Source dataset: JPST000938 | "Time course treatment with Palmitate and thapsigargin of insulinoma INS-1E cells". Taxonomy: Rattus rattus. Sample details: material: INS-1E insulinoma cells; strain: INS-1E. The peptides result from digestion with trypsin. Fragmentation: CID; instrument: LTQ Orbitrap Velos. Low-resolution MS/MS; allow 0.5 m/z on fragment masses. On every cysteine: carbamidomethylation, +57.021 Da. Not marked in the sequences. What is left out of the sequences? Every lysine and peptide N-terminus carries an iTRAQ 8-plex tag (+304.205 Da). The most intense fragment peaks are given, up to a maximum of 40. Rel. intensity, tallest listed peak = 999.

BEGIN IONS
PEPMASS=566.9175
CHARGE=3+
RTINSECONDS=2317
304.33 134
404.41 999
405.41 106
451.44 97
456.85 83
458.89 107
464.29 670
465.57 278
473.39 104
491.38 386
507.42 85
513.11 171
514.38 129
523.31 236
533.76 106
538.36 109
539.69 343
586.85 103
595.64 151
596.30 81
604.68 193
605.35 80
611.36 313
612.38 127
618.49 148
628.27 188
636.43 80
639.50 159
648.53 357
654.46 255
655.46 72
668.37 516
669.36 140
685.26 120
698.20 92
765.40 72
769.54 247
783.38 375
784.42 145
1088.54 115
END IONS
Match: VSYDM[+15.9949]DGFCER
ID confidence: 99%
PTMs: oxidation on M5 | Precursor error: -1.5 ppm | Matched intensity: 77% | Backbone bonds with an ion: 9 of 10 | Neutral mass: 1697.731 Da
Matched peaks: 304.33 y2, 404.41 b1, 405.41 b1 13C, 456.85 y7-H2O++, 458.89 b5++, 464.29 y3, 473.39 b2-H2O, 491.38 b2, 507.42 b6-H2O++, 514.38 y8-H2O++, 523.31 y8++, 604.68 y9++, 611.36 y4, 612.38 y4 13C, 618.49 b8++, 636.43 b3-H2O, 639.50 y10-H2O++, 648.53 y10++, 654.46 b3, 655.46 b3 13C, 668.37 y5, 669.36 y5 13C, 765.40 y6-H2O, 769.54 b4, 783.38 y6, 784.42 y6 13C, 1088.54 b7